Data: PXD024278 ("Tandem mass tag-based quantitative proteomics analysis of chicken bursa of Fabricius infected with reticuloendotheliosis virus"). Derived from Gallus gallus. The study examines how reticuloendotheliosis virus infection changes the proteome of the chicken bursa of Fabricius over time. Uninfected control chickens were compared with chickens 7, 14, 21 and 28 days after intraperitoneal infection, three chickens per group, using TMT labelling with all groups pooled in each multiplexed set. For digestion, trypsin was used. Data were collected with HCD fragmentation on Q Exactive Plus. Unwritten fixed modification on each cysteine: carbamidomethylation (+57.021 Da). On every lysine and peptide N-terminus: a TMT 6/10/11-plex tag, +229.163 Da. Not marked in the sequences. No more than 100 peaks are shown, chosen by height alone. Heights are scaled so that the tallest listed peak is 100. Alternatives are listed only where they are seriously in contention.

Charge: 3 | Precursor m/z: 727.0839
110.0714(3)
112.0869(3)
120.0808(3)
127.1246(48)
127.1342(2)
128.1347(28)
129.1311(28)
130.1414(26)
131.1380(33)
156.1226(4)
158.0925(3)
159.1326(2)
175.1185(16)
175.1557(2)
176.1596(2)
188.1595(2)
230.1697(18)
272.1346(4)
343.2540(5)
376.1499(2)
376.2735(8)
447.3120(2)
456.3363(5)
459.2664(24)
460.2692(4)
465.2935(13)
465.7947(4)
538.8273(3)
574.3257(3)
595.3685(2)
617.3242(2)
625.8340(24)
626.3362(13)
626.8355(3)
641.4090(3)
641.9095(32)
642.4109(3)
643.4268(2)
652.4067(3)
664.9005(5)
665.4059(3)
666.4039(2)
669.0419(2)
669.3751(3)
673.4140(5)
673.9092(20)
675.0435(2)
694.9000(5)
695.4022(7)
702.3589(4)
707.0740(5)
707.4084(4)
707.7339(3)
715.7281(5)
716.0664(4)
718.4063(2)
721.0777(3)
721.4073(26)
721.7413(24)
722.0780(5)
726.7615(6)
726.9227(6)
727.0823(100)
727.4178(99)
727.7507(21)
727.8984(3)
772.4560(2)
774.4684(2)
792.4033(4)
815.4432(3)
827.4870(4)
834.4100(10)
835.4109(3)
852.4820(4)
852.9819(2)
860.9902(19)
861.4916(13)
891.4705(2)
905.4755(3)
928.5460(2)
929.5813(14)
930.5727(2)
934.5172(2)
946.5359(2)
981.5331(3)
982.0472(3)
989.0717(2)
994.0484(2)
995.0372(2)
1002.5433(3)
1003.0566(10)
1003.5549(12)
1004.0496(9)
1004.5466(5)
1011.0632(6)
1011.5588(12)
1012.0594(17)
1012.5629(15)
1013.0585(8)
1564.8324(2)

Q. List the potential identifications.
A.
1) NKLDFIRPYDVANR - almost certain, 99%

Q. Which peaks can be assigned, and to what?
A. 112.0869 is imm R-NH3, 120.0808 is imm F, 127.1246 is reporter, 127.1342 is reporter, 128.1347 is reporter, 129.1311 is reporter, 130.1414 is reporter, 131.1380 is reporter, 158.0925 is y1-NH3, 175.1185 is y1, 230.1697 is cleaved tag, 272.1346 is y2-NH3, 376.1499 is int. PYD, 459.2664 is y4, 460.2692 is y4 isotope, 465.2935 is b4++, 465.7947 is b4++ isotope, 538.8273 is b5++, 595.3685 is b6++, 617.3242 is y10-NH3++, 625.8340 is y10++, 626.3362 is y10++ isotope, 626.8355 is y10++ 2nd isotope, 664.9005 is b7-NH3++, 665.4059 is b7-NH3++ isotope, 673.4140 is b7++, 721.0777 is precursor-H2O+++, 721.4073 is precursor-NH3+++, 721.7413 is precursor-NH3+++ isotope, 722.0780 is precursor-NH3+++ 2nd isotope, 727.0823 is precursor+++, 727.4178 is precursor+++ isotope, 727.7507 is precursor+++ 2nd isotope, 834.4100 is y7, 835.4109 is y7 isotope, 852.4820 is b10-NH3++, 852.9819 is b10-NH3++ isotope, 860.9902 is b10++, 861.4916 is b10++ isotope, 929.5813 is b4, 994.0484 is b13-H2O++, 1003.0566 is b13++, 1003.5549 is b13++ isotope, 1004.0496 is b13++ 2nd isotope, 1004.5466 is b13++ 3rd isotope